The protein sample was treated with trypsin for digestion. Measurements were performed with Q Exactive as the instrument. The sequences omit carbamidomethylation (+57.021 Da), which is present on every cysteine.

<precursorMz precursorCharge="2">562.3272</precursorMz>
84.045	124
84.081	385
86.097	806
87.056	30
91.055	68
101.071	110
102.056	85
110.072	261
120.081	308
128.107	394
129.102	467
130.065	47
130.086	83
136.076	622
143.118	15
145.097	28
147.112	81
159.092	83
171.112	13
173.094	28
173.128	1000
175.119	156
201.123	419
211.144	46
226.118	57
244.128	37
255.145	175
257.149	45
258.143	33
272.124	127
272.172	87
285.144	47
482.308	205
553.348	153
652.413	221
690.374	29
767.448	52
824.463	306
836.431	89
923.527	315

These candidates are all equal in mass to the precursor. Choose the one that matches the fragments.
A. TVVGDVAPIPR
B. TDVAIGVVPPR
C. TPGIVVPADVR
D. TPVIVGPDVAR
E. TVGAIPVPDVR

Choose A, TVVGDVAPIPR.

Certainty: firm, 99%
Annotated peaks: 173.128 -> a2, 86.097 -> imm(L/I), 201.123 -> b2, 923.527 -> y9, 824.463 -> y8, 652.413 -> y6, 482.308 -> y4, 255.145 -> y2-NH3, 175.119 -> y1, 553.348 -> y5, 272.124 -> internal VGD, 272.172 -> y2, 767.448 -> y7, 211.144 -> internal PI, 143.118 -> internal VA-CO, 171.112 -> internal VA